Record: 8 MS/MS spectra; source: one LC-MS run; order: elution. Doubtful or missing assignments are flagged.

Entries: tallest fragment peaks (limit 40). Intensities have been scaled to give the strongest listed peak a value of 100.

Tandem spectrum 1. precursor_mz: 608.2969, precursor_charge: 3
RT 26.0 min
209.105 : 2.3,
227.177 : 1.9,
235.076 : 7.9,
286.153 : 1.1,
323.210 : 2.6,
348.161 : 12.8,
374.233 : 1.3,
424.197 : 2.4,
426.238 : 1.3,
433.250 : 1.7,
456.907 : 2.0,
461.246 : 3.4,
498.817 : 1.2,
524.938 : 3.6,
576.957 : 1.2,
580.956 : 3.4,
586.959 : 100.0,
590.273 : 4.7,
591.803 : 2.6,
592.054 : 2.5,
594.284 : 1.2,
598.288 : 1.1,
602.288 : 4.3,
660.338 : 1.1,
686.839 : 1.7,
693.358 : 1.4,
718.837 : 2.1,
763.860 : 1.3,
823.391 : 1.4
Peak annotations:
718.84  y13(2+)
660.34  b6
763.86  b13-17(2+)
586.96  parent-64(3+)
602.29  parent-18(3+)
Rank 1: [+42.0106]-STRSVSSSSYRRM[+15.9949]FGG (possible, 60%)

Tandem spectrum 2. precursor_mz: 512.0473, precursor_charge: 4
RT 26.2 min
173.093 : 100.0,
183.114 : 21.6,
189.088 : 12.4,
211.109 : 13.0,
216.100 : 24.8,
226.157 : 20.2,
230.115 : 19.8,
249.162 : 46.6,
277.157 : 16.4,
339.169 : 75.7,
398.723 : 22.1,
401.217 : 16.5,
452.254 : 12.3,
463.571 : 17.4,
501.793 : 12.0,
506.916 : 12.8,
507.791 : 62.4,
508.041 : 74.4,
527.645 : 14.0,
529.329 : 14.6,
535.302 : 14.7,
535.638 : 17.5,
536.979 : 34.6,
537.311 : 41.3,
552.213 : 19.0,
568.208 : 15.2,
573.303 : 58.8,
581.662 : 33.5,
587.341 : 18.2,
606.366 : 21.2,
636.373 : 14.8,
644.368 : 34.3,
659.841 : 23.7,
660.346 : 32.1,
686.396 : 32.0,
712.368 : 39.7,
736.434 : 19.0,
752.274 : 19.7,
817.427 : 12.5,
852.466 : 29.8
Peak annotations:
817.43  y7
535.30  b14(3+)
587.34  b15(3+)
529.33  b9-17(2+)
606.37  b11-17(2+)
507.79  parent-17(4+)
508.04  parent-17(4+) M+1
535.64  b14(3+) M+1
Rank 1: PPRRLLGQRPGPYDRPIG (possible, 60%)

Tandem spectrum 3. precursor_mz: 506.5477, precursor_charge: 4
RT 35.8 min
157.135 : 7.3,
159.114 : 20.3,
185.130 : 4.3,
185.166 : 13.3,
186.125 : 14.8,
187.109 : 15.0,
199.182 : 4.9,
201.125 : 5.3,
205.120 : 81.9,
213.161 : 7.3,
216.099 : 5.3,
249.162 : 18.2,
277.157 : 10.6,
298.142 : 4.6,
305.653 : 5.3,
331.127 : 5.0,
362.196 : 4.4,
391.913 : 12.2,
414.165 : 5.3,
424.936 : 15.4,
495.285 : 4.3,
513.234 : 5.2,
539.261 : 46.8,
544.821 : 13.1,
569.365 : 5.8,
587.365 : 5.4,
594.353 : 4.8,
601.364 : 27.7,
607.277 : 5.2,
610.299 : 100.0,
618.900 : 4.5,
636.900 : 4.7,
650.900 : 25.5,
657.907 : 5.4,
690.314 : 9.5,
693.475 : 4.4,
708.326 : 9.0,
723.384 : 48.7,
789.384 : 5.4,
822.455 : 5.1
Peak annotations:
539.26  y5
610.30  y6
305.65  y6(2+)
723.38  y7
362.20  y7(2+)
822.46  y8
186.13  b2
495.29  b9(2+)
544.82  b10(2+)
601.36  b11(2+)
650.90  b12(2+)
157.14  int LA-28
185.13  int LA
185.17  int VL-28
213.16  int VL
Rank 1: GKFM[+15.9949]KPGKVVLVLAGRYSG (probable, 90%)
PTMs: oxidation on M4; Organism: Homo sapiens

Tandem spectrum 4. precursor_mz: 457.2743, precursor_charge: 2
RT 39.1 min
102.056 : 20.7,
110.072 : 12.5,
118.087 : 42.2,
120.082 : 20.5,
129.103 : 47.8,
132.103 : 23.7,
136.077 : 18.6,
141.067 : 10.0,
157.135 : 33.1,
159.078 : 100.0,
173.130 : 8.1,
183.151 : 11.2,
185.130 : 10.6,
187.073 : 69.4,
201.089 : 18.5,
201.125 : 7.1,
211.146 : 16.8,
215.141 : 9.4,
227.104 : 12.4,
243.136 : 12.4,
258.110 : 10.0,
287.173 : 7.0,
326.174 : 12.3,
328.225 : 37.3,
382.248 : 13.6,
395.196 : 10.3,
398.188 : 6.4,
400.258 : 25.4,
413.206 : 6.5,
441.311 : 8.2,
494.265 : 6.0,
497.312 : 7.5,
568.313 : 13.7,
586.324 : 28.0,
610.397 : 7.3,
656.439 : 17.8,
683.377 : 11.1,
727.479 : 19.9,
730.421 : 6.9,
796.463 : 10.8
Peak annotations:
118.09  y1
328.23  y3
441.31  y4
656.44  y6
727.48  y7
187.07  b2
258.11  b3
586.32  b6
683.38  b7
796.46  b8
568.31  b6-18
159.08  a2
183.15  int LP-28
211.15  int LP
287.17  int ASK
400.26  int ASKL
Rank 1: DAASKLPLV (confident, 99%)
PTMs: none; Organism: Homo sapiens

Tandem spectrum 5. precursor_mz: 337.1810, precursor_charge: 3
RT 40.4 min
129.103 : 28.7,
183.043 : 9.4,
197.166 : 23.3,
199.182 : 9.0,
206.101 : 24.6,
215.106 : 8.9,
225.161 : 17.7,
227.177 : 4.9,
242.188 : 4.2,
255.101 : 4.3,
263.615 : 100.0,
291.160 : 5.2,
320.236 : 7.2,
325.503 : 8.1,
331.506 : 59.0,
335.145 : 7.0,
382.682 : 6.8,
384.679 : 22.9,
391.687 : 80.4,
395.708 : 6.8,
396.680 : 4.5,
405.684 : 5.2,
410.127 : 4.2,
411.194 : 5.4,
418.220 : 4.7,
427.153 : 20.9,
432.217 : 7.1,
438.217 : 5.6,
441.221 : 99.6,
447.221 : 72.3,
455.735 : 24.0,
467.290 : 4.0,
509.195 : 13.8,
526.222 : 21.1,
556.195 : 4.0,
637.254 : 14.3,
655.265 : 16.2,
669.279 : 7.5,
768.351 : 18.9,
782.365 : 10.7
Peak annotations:
526.22  y5
655.27  y6
768.35  y7
242.19  b2
637.25  y6-18
225.16  b2-17
467.29  b4-17
331.51  parent-17(3+)
Rank 1: KLIESTSTM (probable, 85%)
PTMs: none; Organism: Homo sapiens

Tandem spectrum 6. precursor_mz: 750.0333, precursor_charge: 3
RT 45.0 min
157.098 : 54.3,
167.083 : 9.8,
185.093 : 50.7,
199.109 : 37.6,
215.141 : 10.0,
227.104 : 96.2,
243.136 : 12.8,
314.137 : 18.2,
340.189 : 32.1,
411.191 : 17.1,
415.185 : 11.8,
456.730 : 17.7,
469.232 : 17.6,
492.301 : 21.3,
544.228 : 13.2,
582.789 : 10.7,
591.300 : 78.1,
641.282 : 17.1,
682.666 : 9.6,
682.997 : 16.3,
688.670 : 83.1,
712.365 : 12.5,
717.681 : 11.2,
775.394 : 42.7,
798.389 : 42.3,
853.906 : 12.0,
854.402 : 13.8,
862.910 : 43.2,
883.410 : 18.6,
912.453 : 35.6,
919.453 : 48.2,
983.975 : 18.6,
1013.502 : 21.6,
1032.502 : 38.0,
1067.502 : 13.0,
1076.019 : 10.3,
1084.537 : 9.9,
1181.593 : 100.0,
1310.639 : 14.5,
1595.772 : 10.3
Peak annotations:
1310.64  y11
712.37  y12(2+)
1595.77  y14
798.39  y14(2+)
862.91  y15(2+)
919.45  y16(2+)
983.98  y17(2+)
1032.50  y18(2+)
688.67  y18(3+)
1076.02  y19(2+)
717.68  y19(3+)
185.09  b2
411.19  b4
582.79  y10-18(2+)
853.91  y15-18(2+)
854.40  y15-17(2+)
167.08  b2-18
157.10  a2
314.14  int SPE
340.19  int PEI
415.19  int IEGD
469.23  int PEIE
641.28  int PEIEGD
Rank 1: PSPEIEGDLQPATHGSRFYF (probable, 90%)
PTMs: none; Organism: Homo sapiens

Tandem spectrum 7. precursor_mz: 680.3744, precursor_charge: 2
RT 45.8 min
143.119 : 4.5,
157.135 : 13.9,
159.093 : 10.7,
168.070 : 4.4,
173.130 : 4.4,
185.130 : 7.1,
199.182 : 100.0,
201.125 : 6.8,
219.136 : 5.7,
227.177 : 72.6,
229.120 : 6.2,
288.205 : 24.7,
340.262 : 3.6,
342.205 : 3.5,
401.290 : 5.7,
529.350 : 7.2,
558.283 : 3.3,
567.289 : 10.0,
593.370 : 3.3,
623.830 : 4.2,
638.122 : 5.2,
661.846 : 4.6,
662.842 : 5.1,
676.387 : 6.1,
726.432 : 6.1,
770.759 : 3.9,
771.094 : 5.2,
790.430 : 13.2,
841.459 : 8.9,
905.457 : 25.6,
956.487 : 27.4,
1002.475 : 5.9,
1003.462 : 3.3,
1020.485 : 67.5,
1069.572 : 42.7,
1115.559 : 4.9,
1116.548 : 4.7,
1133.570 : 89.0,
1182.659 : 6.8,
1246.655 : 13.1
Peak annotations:
288.21  y2
401.29  y3
529.35  y4
676.39  y5
790.43  y6
905.46  y7
1020.49  y8
1133.57  y9
567.29  y9(2+)
1246.66  y10
623.83  y10(2+)
227.18  b2
340.26  b3
726.43  y6-64
841.46  y7-64
956.49  y8-64
1002.48  y8-18
1003.46  y8-17
1069.57  y9-64
1115.56  y9-18
1116.55  y9-17
558.28  y9-18(2+)
1182.66  y10-64
199.18  a2
201.13  int LD-28
229.12  int LD
342.21  int LLD
Rank 1: ILLDDNM[+15.9949]QIRL (confident, 99%)
PTMs: oxidation on M7; Organism: Homo sapiens

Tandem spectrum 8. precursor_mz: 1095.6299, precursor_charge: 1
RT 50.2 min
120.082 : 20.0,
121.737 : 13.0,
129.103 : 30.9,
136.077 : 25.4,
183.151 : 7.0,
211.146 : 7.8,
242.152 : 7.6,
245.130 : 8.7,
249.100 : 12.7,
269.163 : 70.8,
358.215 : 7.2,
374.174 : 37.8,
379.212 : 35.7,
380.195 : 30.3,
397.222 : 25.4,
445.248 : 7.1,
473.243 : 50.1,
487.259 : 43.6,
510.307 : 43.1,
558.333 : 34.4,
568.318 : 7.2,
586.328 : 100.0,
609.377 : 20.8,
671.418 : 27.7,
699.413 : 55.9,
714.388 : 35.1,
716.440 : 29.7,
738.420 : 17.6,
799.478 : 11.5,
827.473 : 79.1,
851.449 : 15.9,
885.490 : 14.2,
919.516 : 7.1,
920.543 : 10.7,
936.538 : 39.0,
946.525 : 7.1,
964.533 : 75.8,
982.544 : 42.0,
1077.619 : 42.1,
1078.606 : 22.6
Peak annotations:
269.16  y2
397.22  y3
510.31  y4
609.38  y5
738.42  y6
885.49  y7
982.54  y8
211.15  b2
358.22  b3
487.26  b4
586.33  b5
699.41  b6
827.47  b7
964.53  b8
379.21  y3-18
568.32  b5-18
946.53  b8-18
183.15  a2
558.33  a5
671.42  a6
799.48  a7
936.54  a8
1077.62  parent-18
1078.61  parent-17
242.15  int LQ
245.13  int PF
374.17  int PFE
473.24  int PFEV
714.39  int PFEVLQ
120.08  immonium F
Rank 1: LPFEVLQHI (confident, 99%)
PTMs: none; Organism: Homo sapiens

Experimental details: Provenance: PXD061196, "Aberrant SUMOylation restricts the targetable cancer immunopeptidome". Organism: Homo sapiens. Cells lysed in 1% CHAPS; HLA-A/B/C complexes immunopurified with W6/32 antibody, peptides eluted with 1% TFA, C18 desalted; nano-LC-MS/MS data-dependent acquisition on Orbitrap, unspecific Byonic search with netMHCpan binding assignment. Sample conditions: strain: Karpas-1106P; material: cells (cell line); health: primary mediastinal large B-cell lymphoma; extract: HLA class-I bound peptides (W6/32 immunopurification). The peptides were analyzed without enzymatic digestion. The instrument in this experiment was Q Exactive; ions were fragmented by HCD.